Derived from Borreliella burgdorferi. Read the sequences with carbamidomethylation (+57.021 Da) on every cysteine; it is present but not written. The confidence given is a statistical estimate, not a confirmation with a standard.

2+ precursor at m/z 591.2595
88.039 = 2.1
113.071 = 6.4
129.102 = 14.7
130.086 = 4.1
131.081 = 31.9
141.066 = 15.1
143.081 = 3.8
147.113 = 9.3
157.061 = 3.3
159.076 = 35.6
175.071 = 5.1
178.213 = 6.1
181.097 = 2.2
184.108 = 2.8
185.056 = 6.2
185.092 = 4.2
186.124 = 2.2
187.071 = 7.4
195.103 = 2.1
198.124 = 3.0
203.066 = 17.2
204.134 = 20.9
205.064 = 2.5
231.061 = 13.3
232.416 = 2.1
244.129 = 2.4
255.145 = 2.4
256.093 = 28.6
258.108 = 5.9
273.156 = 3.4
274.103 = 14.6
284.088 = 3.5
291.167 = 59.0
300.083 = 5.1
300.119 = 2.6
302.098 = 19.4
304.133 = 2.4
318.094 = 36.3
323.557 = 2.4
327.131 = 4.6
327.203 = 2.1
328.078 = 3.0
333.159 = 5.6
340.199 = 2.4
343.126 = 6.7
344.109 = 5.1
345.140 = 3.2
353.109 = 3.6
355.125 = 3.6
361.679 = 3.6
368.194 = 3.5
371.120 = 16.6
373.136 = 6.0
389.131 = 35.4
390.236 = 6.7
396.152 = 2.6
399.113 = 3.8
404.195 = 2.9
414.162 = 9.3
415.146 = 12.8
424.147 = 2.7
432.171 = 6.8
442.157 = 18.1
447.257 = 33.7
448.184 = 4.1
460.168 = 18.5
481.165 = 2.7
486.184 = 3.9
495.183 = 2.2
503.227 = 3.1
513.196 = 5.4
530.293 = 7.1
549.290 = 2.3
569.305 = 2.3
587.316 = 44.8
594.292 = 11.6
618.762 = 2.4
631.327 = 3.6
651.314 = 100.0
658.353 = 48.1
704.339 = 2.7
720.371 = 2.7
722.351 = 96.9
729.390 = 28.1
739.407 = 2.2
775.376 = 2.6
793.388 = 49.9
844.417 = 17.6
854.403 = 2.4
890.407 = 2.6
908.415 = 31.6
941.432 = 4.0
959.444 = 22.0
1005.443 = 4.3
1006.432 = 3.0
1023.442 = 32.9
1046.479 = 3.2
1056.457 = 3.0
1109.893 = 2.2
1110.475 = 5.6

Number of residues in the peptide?
Its length is 13 residues.

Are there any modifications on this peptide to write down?
Yes; oxidation on M8.

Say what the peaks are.
147.113 -> y1+ | 204.134 -> y2+ | 291.167 -> y3+ | 390.236 -> y4+ | 447.257 -> y5+ | 594.292 -> y6+ | 651.314 -> y7+ | 722.351 -> y8+ | 361.679 -> y8++ | 793.388 -> y9+ | 908.415 -> y10+ | 1023.442 -> y11+ | 1110.475 -> y12+ | 159.076 -> b2+ | 274.103 -> b3+ | 389.131 -> b4+ | 460.168 -> b5+ | 129.102 -> y1-H2O+ | 130.086 -> y1-NH3+ | 186.124 -> y2-H2O+ | 273.156 -> y3-H2O+ | 530.293 -> y6-CH4SO+ | 587.316 -> y7-CH4SO+ | 658.353 -> y8-CH4SO+ | 704.339 -> y8-H2O+ | 729.390 -> y9-CH4SO+ | 775.376 -> y9-H2O+ | 844.417 -> y10-CH4SO+ | 890.407 -> y10-H2O+ | 959.444 -> y11-CH4SO+ | 1046.479 -> y12-CH4SO+ | 141.066 -> b2-H2O+ | 256.093 -> b3-H2O+ | 371.120 -> b4-H2O+ | 442.157 -> b5-H2O+ | 513.196 -> b6-H2O+ | 131.081 -> a2+ | 432.171 -> a5+ | 143.081 -> int(AA) | 175.071 -> int(SD-CO) | 185.056 -> int(SD-H2O) | 187.071 -> int(DA) | 203.066 -> int(SD) | 205.064 -> int(GM[Oxidation]) | 231.061 -> int(DD) | 244.129 -> int(GVS) | 258.108 -> int(DAA) | 300.083 -> int(SDD-H2O) | 302.098 -> int(DDA) | 304.133 -> int(M[Oxidation]GV) | 318.094 -> int(SDD) | 373.136 -> int(DDAA) | 88.039 -> immonium D

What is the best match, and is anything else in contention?
ASDDAAGM[Oxidation]GVSGK (prob. 0.99)

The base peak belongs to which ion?
m/z 651.314 is y7+: the last 7 residues (GMGVSGK), charge 1+.

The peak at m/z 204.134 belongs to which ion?
Ion y2+ is the peak at m/z 204.134: the last 2 residues (GK), charge 1+.

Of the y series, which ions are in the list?
y1, y2, y3, y4, y5, y6, y7, y8, y9, y10, y11 and y12.

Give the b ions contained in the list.
b2, b3, b4 and b5.